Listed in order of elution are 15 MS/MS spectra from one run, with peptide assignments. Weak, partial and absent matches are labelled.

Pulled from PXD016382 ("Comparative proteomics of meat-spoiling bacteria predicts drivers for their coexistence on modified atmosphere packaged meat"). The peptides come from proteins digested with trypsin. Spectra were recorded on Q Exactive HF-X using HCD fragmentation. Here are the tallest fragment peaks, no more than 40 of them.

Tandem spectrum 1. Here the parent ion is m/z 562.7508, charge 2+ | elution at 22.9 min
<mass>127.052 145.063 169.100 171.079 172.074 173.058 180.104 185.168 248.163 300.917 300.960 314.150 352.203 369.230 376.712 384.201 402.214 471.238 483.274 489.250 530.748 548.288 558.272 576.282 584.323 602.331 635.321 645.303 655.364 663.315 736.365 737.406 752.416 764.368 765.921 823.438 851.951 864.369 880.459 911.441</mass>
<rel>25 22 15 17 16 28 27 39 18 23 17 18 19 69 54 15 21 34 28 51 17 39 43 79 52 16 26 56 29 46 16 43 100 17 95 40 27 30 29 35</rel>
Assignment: LM[Oxidation]EENEDTK
Probability: 90%
Identified fragments: y2 (248.163); y7 (864.369)

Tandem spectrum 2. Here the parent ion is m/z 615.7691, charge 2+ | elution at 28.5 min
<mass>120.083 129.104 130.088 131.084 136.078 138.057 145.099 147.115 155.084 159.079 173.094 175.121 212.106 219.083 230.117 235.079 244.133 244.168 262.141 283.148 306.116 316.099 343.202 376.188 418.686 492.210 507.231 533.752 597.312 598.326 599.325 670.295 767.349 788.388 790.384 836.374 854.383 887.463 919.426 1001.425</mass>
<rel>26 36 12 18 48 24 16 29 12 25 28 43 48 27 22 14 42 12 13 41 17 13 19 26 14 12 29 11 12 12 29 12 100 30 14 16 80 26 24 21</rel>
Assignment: ASAM[Oxidation]SPYMNDK
Probability: 99%
Identified fragments: y1-H2O (129.104); y1-NH3 (130.088); a2 (131.084); imm(Y) (136.078); y1 (147.115); b2 (159.079); b3-H2O (212.106); internal AM[Oxidation] (219.083); b3 (230.117); internal M[Oxidation]S (235.079); y2-H2O (244.133); y2 (262.141); internal SAM[Oxidation] (306.116); y3 (376.188); y7-H2O(2+) (418.686); y8-H2O(2+) (492.210); y4 (507.231); y5 (670.295); y6 (767.349); y7-H2O (836.374); y7 (854.383); y8 (1001.425)

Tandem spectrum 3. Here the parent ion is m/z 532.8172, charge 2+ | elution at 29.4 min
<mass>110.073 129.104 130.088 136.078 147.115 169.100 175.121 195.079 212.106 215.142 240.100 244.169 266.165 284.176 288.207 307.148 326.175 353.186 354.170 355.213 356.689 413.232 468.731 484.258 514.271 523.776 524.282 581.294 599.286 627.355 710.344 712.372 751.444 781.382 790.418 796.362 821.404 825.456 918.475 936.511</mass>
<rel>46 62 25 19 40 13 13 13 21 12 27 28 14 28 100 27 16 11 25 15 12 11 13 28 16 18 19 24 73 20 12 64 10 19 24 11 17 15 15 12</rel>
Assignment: KNAPAPEIPK
Probability: 90%
Identified fragments: y1-NH3 (130.088); y1 (147.115); y2 (244.169); y7 (751.444); y9 (936.511)

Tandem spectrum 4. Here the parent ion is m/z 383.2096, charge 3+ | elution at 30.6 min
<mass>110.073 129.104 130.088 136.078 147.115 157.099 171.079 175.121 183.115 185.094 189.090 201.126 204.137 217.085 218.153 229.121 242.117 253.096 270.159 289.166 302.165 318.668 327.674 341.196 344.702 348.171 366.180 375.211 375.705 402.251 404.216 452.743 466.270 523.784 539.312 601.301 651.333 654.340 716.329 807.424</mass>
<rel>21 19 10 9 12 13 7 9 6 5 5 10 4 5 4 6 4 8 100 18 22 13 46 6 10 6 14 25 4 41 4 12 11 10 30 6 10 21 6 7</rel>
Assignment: TDLDRTDLAK
Probability: 90%
Identified fragments: y1-H2O (129.104); y1-NH3 (130.088); y1 (147.115); a2 (189.090); y2-NH3 (201.126); b2 (217.085); y2 (218.153); y8(2+) (466.270); y9(2+) (523.784); b5 (601.301)

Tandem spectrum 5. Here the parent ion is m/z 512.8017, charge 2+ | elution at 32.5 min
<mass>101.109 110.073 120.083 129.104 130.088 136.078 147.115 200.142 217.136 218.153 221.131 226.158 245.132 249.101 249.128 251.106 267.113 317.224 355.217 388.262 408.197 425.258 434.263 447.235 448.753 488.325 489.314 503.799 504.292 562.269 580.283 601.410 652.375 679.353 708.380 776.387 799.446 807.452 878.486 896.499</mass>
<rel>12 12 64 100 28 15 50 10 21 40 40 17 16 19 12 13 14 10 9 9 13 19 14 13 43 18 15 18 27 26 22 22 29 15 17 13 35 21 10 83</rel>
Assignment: KPFYTAVAK
Probability: 99%
Identified fragments: a1 (101.109); imm(F) (120.083); y1-H2O (129.104); y1-NH3 (130.088); imm(Y) (136.078); y1 (147.115); y2-H2O (200.142); internal PF-CO (217.136); y2 (218.153); b2 (226.158); internal PF (245.132); y3 (317.224); b3-H2O (355.217); y4 (388.262); internal PFY (408.197); y8(2+) (448.753); y5 (489.314); prec-H2O(2+) (503.799); prec-NH3(2+) (504.292); internal PFYTA (580.283); y6 (652.375); internal PFYTAV (679.353); b6 (708.380); y7 (799.446); b7 (807.452); b8 (878.486); y8 (896.499)

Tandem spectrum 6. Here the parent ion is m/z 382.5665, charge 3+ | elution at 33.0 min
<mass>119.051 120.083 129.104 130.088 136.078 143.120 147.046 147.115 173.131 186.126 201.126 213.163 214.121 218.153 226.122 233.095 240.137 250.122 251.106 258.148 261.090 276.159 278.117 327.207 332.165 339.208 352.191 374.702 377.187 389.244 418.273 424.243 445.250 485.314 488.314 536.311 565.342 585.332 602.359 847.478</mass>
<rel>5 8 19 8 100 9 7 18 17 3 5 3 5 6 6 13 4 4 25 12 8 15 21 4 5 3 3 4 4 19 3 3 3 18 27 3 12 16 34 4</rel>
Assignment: AVKPGFQSIAK
Probability: 90%
Identified fragments: imm(F) (120.083); y1-H2O (129.104); y1-NH3 (130.088); a2 (143.120); y1 (147.115); y2-NH3 (201.126); y2 (218.153); y4 (418.273); y8(2+) (424.243); y8 (847.478)

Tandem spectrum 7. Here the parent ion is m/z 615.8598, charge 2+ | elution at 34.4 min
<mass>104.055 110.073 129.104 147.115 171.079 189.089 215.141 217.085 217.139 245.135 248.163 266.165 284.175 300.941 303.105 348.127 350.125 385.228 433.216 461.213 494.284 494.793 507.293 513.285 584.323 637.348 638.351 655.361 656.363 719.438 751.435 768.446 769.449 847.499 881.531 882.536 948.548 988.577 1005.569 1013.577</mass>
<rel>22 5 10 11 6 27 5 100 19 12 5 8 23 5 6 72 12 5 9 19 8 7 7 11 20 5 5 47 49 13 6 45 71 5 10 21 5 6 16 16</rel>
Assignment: IESLKEEALAK
Probability: 90%
Identified fragments: y1-H2O (129.104); y1 (147.115); a2 (215.141); y5(2+) (266.165); y9(2+) (494.793); y9 (988.577)

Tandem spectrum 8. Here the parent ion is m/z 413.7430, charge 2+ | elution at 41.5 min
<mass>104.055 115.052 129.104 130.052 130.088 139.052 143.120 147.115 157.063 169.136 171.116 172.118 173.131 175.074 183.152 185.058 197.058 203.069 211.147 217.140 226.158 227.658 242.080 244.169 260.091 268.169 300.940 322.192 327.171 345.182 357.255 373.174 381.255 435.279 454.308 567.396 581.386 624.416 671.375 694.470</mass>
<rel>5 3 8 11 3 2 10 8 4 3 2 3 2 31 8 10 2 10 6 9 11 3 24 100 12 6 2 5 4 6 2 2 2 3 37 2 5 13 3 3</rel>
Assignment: DSGIPIPK
Probability: 99%
Identified fragments: y1-H2O (129.104); y1-NH3 (130.088); internal GI-CO (143.120); y1 (147.115); internal GI (171.116); a2 (175.074); internal IP-CO (183.152); b2-H2O (185.058); b2 (203.069); internal IP (211.147); y2-H2O (226.158); y4(2+) (227.658); b3-H2O (242.080); y2 (244.169); b3 (260.091); internal GIP (268.169); a4 (345.182); y3 (357.255); b4 (373.174); internal GIPI (381.255); y4 (454.308); y5 (567.396); y6 (624.416)

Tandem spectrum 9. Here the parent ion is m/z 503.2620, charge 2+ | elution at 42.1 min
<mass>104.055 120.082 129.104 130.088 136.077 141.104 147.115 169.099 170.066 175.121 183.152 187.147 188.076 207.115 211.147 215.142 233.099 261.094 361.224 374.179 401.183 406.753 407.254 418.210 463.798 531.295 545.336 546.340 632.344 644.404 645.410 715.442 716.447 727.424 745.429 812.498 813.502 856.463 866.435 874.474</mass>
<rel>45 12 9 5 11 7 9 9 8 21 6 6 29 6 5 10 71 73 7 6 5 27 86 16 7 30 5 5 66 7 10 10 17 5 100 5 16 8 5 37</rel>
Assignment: MELTLNER
Probability: 99%
Identified fragments: imm(M) (104.055); y1 (175.121); internal LT-CO (187.147); internal LT (215.142); a2 (233.099); b2 (261.094); b3 (374.179); y3-NH3 (401.183); y3 (418.210); y4 (531.295); y5 (632.344); y6-H2O (727.424); y6 (745.429); y7-H2O (856.463); y7 (874.474)

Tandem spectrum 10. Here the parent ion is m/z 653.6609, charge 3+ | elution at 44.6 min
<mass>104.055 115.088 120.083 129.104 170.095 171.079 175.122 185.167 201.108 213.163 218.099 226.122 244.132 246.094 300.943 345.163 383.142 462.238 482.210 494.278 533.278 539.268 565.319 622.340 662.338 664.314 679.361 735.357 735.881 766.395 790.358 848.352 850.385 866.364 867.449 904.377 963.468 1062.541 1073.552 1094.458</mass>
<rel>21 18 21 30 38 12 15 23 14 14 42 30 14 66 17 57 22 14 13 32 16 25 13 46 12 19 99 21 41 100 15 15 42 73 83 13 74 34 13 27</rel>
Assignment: QGMTAPQTAGIIHSDFER
Probability: 90%
Identified fragments: imm(M) (104.055); imm(F) (120.083); y1 (175.122); y3(2+) (226.122); y13(2+) (735.881); y6 (790.358); y9 (1073.552)

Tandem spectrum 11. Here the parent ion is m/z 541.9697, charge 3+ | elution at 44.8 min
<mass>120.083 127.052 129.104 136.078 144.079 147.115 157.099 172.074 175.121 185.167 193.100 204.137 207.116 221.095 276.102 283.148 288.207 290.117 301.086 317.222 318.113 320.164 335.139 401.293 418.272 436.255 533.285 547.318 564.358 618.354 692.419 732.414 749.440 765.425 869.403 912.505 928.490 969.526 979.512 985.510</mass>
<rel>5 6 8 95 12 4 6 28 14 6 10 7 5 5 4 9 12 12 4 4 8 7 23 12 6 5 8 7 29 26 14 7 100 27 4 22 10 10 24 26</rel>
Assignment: KEPLYNTQLLNYK
Probability: 60%
Identified fragments: imm(Y) (136.078); y1 (147.115)

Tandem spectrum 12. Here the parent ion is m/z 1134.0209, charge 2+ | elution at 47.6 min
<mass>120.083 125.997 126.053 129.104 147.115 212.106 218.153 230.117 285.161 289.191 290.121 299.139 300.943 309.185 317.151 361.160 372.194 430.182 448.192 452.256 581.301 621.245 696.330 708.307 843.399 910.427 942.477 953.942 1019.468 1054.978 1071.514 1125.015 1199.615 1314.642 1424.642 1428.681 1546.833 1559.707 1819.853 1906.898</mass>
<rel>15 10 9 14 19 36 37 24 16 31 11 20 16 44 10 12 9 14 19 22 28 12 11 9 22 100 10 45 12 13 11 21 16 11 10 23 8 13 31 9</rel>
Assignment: ASAMSPYMNDKEVFDEYAAK
Probability: 99%
Identified fragments: imm(F) (120.083); y1-H2O (129.104); y1 (147.115); b3-H2O (212.106); y2 (218.153); b3 (230.117); y3 (289.191); internal SAM (290.121); b4 (361.160); b5-H2O (430.182); b5 (448.192); y4 (452.256); y5 (581.301); internal PYMND (621.245); y6 (696.330); b7 (708.307); y7 (843.399); y15(2+) (910.427); y8 (942.477); y16(2+) (953.942); y17(2+) (1019.468); y18(2+) (1054.978); y9 (1071.514); prec-H2O(2+) (1125.015); y10 (1199.615); y11 (1314.642); b13 (1424.642); y12 (1428.681); y15 (1819.853); y16 (1906.898)

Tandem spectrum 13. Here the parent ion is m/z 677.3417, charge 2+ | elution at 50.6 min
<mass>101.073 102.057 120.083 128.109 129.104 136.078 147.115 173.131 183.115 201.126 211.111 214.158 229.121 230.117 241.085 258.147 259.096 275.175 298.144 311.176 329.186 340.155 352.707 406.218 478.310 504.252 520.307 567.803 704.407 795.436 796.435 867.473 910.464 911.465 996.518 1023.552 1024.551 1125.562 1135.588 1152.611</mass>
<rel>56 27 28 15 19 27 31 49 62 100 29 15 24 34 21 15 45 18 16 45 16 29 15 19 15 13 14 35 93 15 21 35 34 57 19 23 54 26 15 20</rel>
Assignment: EVEEYPEAFLK
Probability: 99%
Identified fragments: a1 (102.057); imm(F) (120.083); y1-H2O (129.104); imm(Y) (136.078); y1 (147.115); a2 (201.126); b2-H2O (211.111); b2 (229.121); internal PEA (298.144); b3-H2O (340.155); y6(2+) (352.707); y4 (478.310); y6 (704.407); y7 (867.473); y8 (996.518); y9 (1125.562)

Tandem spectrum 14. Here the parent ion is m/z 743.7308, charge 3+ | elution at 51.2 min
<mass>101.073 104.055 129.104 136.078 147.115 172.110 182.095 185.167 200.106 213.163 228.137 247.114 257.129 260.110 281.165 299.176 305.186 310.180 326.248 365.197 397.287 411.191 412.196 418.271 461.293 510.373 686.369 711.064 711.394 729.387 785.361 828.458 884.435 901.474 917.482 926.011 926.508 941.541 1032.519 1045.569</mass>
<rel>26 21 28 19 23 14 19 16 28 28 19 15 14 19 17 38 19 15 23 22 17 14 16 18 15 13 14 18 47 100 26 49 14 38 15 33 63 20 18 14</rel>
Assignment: KLDETQSVMQQIVPEDLQK
Probability: 90%
Identified fragments: imm(Q) (101.073); imm(M) (104.055); y1-H2O (129.104); y1 (147.115); y6(2+) (365.197); y6 (729.387); y7 (828.458); b8 (901.474); y8 (941.541); b9 (1032.519)

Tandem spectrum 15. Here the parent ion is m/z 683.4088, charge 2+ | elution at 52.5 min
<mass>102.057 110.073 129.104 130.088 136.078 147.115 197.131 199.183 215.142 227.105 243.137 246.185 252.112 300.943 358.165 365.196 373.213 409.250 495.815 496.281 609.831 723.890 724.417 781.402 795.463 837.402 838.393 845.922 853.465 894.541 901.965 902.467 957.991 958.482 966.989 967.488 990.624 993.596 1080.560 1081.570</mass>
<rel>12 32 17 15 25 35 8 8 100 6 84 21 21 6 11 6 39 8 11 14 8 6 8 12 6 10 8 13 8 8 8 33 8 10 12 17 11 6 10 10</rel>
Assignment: HNIAVLFVVPEK
Probability: 90%
Identified fragments: imm(E) (102.057); imm(H) (110.073); y1-H2O (129.104); y1-NH3 (130.088); y1 (147.115); b2 (252.112); b3 (365.196); y3 (373.213); b7 (795.463); b9 (993.596)